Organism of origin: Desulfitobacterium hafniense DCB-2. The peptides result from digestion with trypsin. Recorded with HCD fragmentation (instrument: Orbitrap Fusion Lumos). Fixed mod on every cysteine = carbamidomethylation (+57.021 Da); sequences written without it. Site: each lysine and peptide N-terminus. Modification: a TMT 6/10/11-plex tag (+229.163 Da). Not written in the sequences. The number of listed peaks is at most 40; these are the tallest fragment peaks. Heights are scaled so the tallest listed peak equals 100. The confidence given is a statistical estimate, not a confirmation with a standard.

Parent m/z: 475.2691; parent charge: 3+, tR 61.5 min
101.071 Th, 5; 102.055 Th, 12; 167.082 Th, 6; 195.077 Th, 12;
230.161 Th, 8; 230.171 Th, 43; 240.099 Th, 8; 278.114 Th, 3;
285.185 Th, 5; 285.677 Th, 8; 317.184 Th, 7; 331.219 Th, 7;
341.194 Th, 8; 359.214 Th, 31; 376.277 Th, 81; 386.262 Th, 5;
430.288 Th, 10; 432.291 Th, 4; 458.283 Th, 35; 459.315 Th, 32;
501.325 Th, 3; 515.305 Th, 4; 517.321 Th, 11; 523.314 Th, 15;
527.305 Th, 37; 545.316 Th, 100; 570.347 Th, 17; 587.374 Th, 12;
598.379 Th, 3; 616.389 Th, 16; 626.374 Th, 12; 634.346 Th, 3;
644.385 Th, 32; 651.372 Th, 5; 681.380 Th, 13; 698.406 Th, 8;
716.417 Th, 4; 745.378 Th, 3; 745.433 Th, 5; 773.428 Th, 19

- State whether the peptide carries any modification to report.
  Yes, the peptide is modified: oxidation on M7.

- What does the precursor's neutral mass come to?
  1422.785 Da. Working: subtract the proton mass 1.00728 from the m/z, then multiply by 3.

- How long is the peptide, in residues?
  Length: 8 residues.

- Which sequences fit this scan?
  1. EVSVEQM[+15.9949]K	confident, 99%

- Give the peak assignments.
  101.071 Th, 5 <Q immonium>; 102.055 Th, 12 <E immonium>; 167.082 Th, 6 <n/a>; 195.077 Th, 12 <n/a>;
230.161 Th, 8 <n/a>; 230.171 Th, 43 <intact tag>; 240.099 Th, 8 <n/a>; 278.114 Th, 3 <n/a>;
285.185 Th, 5 <n/a>; 285.677 Th, 8 <n/a>; 317.184 Th, 7 <n/a>; 331.219 Th, 7 <a1>;
341.194 Th, 8 <n/a>; 359.214 Th, 31 <b1>; 376.277 Th, 81 <y1>; 386.262 Th, 5 <n/a>;
430.288 Th, 10 <a2>; 432.291 Th, 4 <n/a>; 458.283 Th, 35 <b2>; 459.315 Th, 32 <y2-CH4SO>;
501.325 Th, 3 <n/a>; 515.305 Th, 4 <n/a>; 517.321 Th, 11 <a3>; 523.314 Th, 15 <y2>;
527.305 Th, 37 <b3-H2O>; 545.316 Th, 100 <b3>; 570.347 Th, 17 <n/a>; 587.374 Th, 12 <y3-CH4SO>;
598.379 Th, 3 <n/a>; 616.389 Th, 16 <a4>; 626.374 Th, 12 <b4-H2O>; 634.346 Th, 3 <y3-NH3>;
644.385 Th, 32 <b4>; 651.372 Th, 5 <y3>; 681.380 Th, 13 <n/a>; 698.406 Th, 8 <n/a>;
716.417 Th, 4 <y4-CH4SO>; 745.378 Th, 3 <n/a>; 745.433 Th, 5 <a5>; 773.428 Th, 19 <b5>

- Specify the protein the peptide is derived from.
  Peptidase U32 (Dhaf_0229, B8G0M8), residues 151 to 158.